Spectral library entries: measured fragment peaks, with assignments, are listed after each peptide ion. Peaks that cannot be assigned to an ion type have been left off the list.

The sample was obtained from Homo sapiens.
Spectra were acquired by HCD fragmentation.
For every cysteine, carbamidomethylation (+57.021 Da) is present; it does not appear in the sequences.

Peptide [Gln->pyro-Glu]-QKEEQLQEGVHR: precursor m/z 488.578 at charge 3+
110.0714	69	Imm-H
156.5923	58	y2 2+
175.1187	311	y1
206.1260	25	y3 2+
222.1230	75	b2-H2O
234.6371	78	y4 2+
240.0978	33	int(EQ-H2O)
240.1339	204	b2
241.0813	99	int(EE-H2O)
242.1497	56	int(QL)
258.1075	79	int(EQ)
259.0905	41	int(EE)
290.1529	110	y5-H2O 2+
295.1507	46	y2-NH3
299.1579	30	y5 2+
304.6352	25	b5-H2O 2+
312.1772	295	y2
313.6425	51	b5 2+
351.1657	219	b3-H2O
354.1831	112	y6-H2O 2+
354.6756	175	y6-NH3 2+
363.1873	29	y6 2+
369.1787	106	b3
371.1912	31	int(EQL)
387.1474	40	int(EEQ)
411.2455	111	y3
419.7293	41	y7 2+
451.2362	36	y4-NH3
468.2668	840	y4
474.7498	27	y8-H2O 2+
475.2473	66	y8-NH3 2+
480.2073	140	b4-H2O
482.5724	27	prec-H2O 3+
482.9050	101	prec-NH3 3+
498.2191	131	b4
515.2445	176	int(KEEQ)
539.2738	26	y9-H2O 2+
548.2761	25	y9 2+
579.2983	117	y5-H2O
597.3094	999	y5
603.7926	25	y10-H2O 2+
608.2646	96	b5-H2O
609.2516	207	b5-NH3
626.2764	380	b5
707.3566	41	y6-H2O
708.3422	317	y6-NH3
711.3656	50	a6
721.3517	57	b6-H2O
725.3667	355	y6
739.3604	202	b6
838.4519	47	y7
850.3897	37	b7-NH3
867.4186	56	b7
Confidence: firm

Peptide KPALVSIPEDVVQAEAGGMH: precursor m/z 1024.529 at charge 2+
110.0715	115	Imm-H
141.1020	23	int(PA-CO)
156.0767	407	y1
169.0971	103	int(PA)
209.1288	26	b2-NH3
226.1550	102	b2
227.1026	17	int(PE)
279.1811	118	b3-H2O
282.1809	227	int(PAL)
287.1165	73	y2
297.1920	91	b3
342.1293	70	int(PED)
344.1385	80	y3
381.2490	170	int(PALV)
382.2834	18	a4
392.2664	22	b4-H2O
393.2509	17	b4-NH3
401.1592	155	y4
410.2756	188	b4
441.1976	68	int(PEDV)
468.2814	73	int(PALVS)
472.1967	205	y5
481.3505	71	a5
491.3326	23	b5-H2O
509.3448	357	b5
540.2671	52	int(PEDVV)
568.3819	16	a6
578.3610	45	b6-H2O
581.3695	25	int(PALVSI)
583.2274	37	y6-H2O
596.3760	180	b6
601.2393	107	y6
668.3248	51	int(PEDVVQ)
672.2761	154	y7
681.4639	109	a7
691.4503	205	b7-H2O
709.4598	839	b7
782.3184	34	y8-H2O
783.3111	78	y8-NH3
800.3333	74	y8
899.4002	85	y9
935.5552	19	b9
960.4763	16	y19 2+
960.9835	25	y19 2+ M+1
998.4714	85	y10
1015.5242	160	prec-H2O 2+
1016.0221	261	prec-NH3 2+
1050.5771	61	b10
1113.4940	32	y11
1149.6514	49	b11
1242.5443	27	y12
1248.7236	58	b12
1321.5813	55	y13-H2O
1339.5941	999	y13
1376.7802	40	b13
1447.8105	27	b14
1452.6721	77	y14
1453.6793	77	y14 M+1
1521.7118	26	y15-H2O
1539.7115	223	y15
1576.8573	45	b15
1638.7830	84	y16
1647.9065	27	b16
1751.8597	31	y17
1761.9236	18	b18
1892.9872	73	b19
Confidence: firm

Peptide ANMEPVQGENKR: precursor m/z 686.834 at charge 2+
158.0920	11	a2
169.0605	52	b2-NH3
169.1336	52	int(PV-CO)
175.1186	75	y1
186.0871	392	b2
197.1289	31	int(PV)
218.0960	12	int(NM-CO)
233.0953	16	int(ME-CO)
246.0906	10	int(NM)
261.0900	90	int(ME)
289.1323	16	a3
299.1173	11	b3-H2O
300.1005	65	b3-NH3
317.1270	169	b3
325.1877	41	int(PVQ)
375.1347	24	int(NME)
415.7270	14	y7 2+
417.2584	30	y3
418.1744	16	a4
429.1443	27	b4-NH3
446.1701	55	b4
455.7414	11	y8-NH3 2+
464.2534	255	y8 2+
511.2540	14	int(PVQGE)
519.7703	63	y9-H2O 2+
546.2993	15	y4
594.2961	44	y10 2+
603.3199	143	y5
714.3588	34	y6-NH3
731.3802	171	y6
830.4467	72	y7
910.4736	58	y8-NH3
927.4995	999	y8
1038.5271	26	y9-H2O
1039.5134	13	y9-NH3
1056.5397	88	y9
1187.5856	60	y10
Confidence: firm

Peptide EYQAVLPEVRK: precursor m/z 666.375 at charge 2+
129.1033	338	y1-H2O
130.0870	160	y1-NH3
136.0768	322	Imm-Y
147.1139	299	y1
171.1138	95	int(AV)
199.1090	55	int(PE-CO)
200.1041	134	int(QA)
227.1048	42	int(PE)
265.1206	209	a2
275.1042	181	b2-H2O
292.1315	100	int(YQ)
299.1742	48	int(QAV)
303.2153	36	y2
402.2854	128	y3
403.1643	446	b3-H2O
421.1734	186	b3
474.1996	290	b4-H2O
492.2122	159	b4
511.3165	113	y9-H2O 2+
511.8098	107	y9-NH3 2+
573.2729	112	b5-H2O
591.2839	112	b5
628.3824	999	y5
741.4663	743	y6
840.5331	440	y7
911.5737	502	y8
1039.6340	159	y9
Confidence: firm

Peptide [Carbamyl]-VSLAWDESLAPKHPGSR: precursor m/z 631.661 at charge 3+
143.0814	433	b1
159.0916	435	Imm-W
169.0963	80	int(AP)
173.1287	191	int(SL-CO)
175.1203	223	y1
185.1287	48	int(LA)
201.1235	253	int(SL)
212.1028	264	b2-H2O
217.0813	46	int(ES)
226.1548	172	int(PK)
230.1118	360	b2
245.0764	77	int(DE)
258.1227	104	int(AW)
272.1610	117	int(SLA)
282.1807	48	int(LAP)
297.1924	175	int(APK)
302.1139	106	int(WD)
315.2030	40	a3
325.1874	414	b3-H2O
343.1967	214	b3
373.1506	94	int(AWD)
389.7188	122	y7 2+
414.2348	82	b4
416.2251	729	y4
431.1546	75	int(WDE)
525.2966	102	y10 2+
553.2859	251	y5
589.8204	117	y11 2+
647.3336	130	y12 2+
681.3771	38	y6
740.3652	195	y13 2+
775.8848	194	y14 2+
776.3872	204	y14 2+ M+1
778.4312	999	y7
832.4263	139	y15 2+
849.4707	426	y8
875.9459	74	y16 2+
962.5599	184	y9
1049.5889	160	y10
1178.6183	41	y11
1179.6239	51	y11 M+1
1293.6545	137	y12
Confidence: firm